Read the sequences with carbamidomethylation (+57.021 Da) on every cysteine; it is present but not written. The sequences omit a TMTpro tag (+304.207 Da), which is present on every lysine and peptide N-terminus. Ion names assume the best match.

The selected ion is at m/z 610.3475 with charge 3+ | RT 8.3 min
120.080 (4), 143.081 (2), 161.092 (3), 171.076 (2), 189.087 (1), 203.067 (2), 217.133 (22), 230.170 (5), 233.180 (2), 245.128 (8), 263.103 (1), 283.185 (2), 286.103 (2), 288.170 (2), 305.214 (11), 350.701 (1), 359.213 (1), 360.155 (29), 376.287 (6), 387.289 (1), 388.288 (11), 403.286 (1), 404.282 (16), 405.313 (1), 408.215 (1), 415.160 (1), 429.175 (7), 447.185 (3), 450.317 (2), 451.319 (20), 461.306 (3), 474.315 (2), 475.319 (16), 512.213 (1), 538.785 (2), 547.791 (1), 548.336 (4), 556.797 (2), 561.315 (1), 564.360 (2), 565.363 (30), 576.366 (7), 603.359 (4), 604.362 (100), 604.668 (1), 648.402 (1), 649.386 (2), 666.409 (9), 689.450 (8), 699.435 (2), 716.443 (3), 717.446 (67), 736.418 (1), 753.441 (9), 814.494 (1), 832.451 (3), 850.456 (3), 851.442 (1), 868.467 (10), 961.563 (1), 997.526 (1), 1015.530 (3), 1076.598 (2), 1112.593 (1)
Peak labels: 451.319 y1 +K, 565.363 y2 +N, 283.185 y2++, 666.409 y3 +T, 753.441 y4 +S, 868.467 y5 +N[Deamidated], 1015.530 y6 +F, 1112.593 y7 +P, 556.797 y7++, 404.282 b1 +V, 475.319 b2 +A, 604.362 b3 +E, 717.446 b4 +I, 814.494 b5 +P, 961.563 b6 +F, 1076.598 b7 +N[Deamidated], 548.336 y2-NH3, 648.402 y3-H2O, 649.386 y3-NH3, 736.418 y4-NH3, 850.456 y5-H2O, 851.442 y5-NH3, 997.526 y6-H2O, 547.791 y7-H2O++, 699.435 b4-H2O, 376.287 a1, 576.366 a3, 689.450 a4, 604.668 precursor-NH3+++, 161.092 int ST-CO, 171.076 int ST-H2O, 189.087 int ST, 203.067 int N[Deamidated]S, 217.133 int PF-CO, 245.128 int PF, 263.103 int FN[Deamidated], 360.155 int PFN[Deamidated], 447.185 int PFN[Deamidated]S, 120.080 immonium F, 305.214 cleaved tag
Call: VAEIPFN[Deamidated]STNK (99%)
Matched intensity: 87%
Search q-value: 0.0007
Neutral mass: 1828.021 Da

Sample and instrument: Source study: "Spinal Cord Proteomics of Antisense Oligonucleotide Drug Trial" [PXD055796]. The sample material stems from Homo sapiens. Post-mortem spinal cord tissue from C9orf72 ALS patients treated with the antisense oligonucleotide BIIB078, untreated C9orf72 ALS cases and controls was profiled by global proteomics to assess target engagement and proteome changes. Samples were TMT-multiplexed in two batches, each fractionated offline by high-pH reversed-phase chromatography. The protease here was trypsin. Instrument: Orbitrap Astral (fragmentation by HCD).